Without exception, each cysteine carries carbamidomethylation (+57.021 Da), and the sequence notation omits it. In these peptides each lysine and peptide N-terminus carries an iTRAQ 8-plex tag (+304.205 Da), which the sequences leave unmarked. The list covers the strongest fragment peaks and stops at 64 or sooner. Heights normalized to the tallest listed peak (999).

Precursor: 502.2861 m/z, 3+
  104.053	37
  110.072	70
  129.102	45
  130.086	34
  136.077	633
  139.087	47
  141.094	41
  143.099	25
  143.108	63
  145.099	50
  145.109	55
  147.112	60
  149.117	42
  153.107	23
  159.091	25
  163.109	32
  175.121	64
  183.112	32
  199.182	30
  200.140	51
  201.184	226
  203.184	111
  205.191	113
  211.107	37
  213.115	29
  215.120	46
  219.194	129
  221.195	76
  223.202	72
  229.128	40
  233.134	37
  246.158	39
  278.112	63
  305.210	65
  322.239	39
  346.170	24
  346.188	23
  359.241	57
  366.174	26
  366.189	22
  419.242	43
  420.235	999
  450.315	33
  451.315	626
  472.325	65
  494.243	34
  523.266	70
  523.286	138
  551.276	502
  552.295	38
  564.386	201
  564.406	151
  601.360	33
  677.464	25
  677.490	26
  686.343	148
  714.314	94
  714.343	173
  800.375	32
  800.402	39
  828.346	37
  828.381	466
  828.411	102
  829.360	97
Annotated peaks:
451.315  y_1 +K
564.406  y_2 +I
677.490  y_3 +I
420.235  b_1 +D
551.276  b_2 +M
714.343  b_3 +Y
828.381  b_4 +N
523.286  a_2
686.343  a_3
278.112  internal YN
104.053  immonium M
136.077  immonium Y
305.210  intact tag
Match: DMYNIIK
Match probability: 90%
Molecular formula: C54[13C]14H113N15[15N]2O18S | Share of listed intensity explained: 58% | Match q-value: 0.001 | Organism: Felis catus | Residues the ladder does not order: none

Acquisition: Taxon: Felis catus. enzyme=trypsin. Instrument used: TripleTOF 5600.